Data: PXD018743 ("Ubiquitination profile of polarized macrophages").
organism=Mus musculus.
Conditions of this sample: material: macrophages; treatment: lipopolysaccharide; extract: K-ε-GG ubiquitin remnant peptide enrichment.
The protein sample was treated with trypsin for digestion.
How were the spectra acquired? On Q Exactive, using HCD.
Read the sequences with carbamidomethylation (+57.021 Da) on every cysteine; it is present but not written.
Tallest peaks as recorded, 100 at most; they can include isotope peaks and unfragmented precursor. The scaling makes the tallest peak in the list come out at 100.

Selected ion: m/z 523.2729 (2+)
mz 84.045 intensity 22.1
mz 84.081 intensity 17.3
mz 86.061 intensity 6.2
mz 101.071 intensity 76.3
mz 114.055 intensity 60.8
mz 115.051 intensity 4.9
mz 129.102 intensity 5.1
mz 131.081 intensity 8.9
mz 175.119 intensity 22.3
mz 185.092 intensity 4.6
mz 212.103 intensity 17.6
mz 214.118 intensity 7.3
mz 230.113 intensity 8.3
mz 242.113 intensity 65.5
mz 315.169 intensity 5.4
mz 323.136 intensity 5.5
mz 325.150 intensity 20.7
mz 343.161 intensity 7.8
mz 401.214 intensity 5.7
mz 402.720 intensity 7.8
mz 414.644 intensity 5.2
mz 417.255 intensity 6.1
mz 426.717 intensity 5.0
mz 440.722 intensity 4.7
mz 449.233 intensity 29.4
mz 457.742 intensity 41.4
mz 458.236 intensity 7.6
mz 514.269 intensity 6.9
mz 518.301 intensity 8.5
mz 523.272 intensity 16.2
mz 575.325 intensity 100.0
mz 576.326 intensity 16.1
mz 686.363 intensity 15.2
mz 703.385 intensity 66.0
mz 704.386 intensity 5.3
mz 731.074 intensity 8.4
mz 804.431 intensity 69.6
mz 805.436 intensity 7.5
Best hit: [Acetyl]-AQTQGTK[GG]R - very high
Modifications: acetylation on the N-terminus and a diglycine remnant of ubiquitin on K7
Formula: C41H72N16O16
Calculated mass: 1044.5312 Da
Intensity explained: 88%
Protein: Histone deacetylase 1 (Hdac1, O09106)
Protein positions: 2-9
Measured neutral mass: 1044.531 Da
Stretches of unproven order: none
Peak labels: y1+ = 175.119, y2+ = 417.255, y3+ = 518.301, y4+ = 575.325, y5+ = 703.385, y6+ = 804.431, y6++ = 402.720, b1+ = 114.055, b2+ = 242.113, b3+ = 343.161, y5-NH3+ = 686.363, y7-H2O++ = 457.742, y7-NH3++ = 458.236, b3-H2O+ = 325.150, a1+ = 86.061, a2+ = 214.118, a3+ = 315.169, prec-H2O++ = 514.269, prec++ = 523.272, internal-QT-H2O = 212.103, internal-QT = 230.113, internal-GTK[GG] = 401.214, Imm-Q-NH3 = 84.045, Imm-Q = 101.071, y4+ iso1 = 576.326, y5+ iso1 = 704.386, y6+ iso1 = 805.436